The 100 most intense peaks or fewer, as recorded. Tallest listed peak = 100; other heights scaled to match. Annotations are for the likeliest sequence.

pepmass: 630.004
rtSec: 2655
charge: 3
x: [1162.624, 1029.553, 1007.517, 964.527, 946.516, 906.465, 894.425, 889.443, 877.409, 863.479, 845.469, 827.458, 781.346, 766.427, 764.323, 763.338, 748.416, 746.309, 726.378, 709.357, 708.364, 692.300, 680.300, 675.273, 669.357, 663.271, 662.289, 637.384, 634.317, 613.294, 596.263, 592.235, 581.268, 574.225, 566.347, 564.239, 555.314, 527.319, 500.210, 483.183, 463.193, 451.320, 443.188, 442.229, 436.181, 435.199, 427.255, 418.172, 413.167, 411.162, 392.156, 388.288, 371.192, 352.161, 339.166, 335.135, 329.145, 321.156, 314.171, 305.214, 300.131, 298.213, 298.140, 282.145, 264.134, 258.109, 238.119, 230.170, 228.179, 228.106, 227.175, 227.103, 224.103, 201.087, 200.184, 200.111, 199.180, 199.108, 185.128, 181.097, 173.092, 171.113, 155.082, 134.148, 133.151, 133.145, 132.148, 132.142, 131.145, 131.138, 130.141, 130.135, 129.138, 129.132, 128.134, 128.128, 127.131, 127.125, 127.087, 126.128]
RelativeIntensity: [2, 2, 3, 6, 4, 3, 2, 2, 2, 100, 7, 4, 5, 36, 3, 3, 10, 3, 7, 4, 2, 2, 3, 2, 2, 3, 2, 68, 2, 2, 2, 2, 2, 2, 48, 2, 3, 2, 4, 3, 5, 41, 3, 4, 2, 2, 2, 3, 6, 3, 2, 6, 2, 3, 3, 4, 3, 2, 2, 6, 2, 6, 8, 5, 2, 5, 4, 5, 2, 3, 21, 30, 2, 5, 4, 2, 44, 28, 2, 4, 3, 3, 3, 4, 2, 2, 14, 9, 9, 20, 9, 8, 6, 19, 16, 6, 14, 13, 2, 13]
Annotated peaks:
126.128  tag reporter
127.087  GP-CO internal
127.125  tag reporter
127.131  tag reporter
128.128  tag reporter
128.134  tag reporter
129.132  tag reporter
129.138  tag reporter
130.135  tag reporter
130.141  tag reporter
131.138  tag reporter
131.145  tag reporter
132.142  tag reporter
132.148  tag reporter
133.145  tag reporter
133.151  tag reporter
134.148  tag reporter
155.082  GP internal
171.113  PT-CO internal
173.092  AE-CO internal
181.097  PT-H2O internal
185.128  IA internal
199.108  PT internal
199.180  a2
200.111  PT internal 13C
200.184  a2 13C
201.087  AE internal
227.103  PE internal
227.175  b2
228.106  PE internal 13C
228.179  b2 13C
258.109  AEG internal
298.140  PEA internal
298.213  b3
300.131  GANG internal
305.214  cleaved tag
314.171  IAE internal
329.145  AEGA internal
371.192  IAEG internal
413.167  PEAD internal
427.255  b4
451.320  y1
527.319  a6
555.314  b6
566.347  y2
637.384  y3
669.357  b7
708.364  b8-H2O
709.357  b8-NH3
726.378  b8
748.416  y4-H2O
766.427  y4
845.469  y5-H2O
863.479  y5
906.465  b10-H2O
946.516  y6-H2O
964.527  y6
1007.517  b11-H2O
1162.624  y8
Best match: IIAEGANGPTTPEADK[TMTpro] (prob. 99%)
PTMs: a TMTpro tag on K16 | Explained intensity: 86% | Cleavages seen: 12 of 15 | Species: Rattus norvegicus | Observed mass: 1886.990 Da | Order not fixed by the main ion series: G5-A6, P9-T10

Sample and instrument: Sample species: Rattus norvegicus. Enzymatic digestion was performed using trypsin. Run on Q Exactive HF.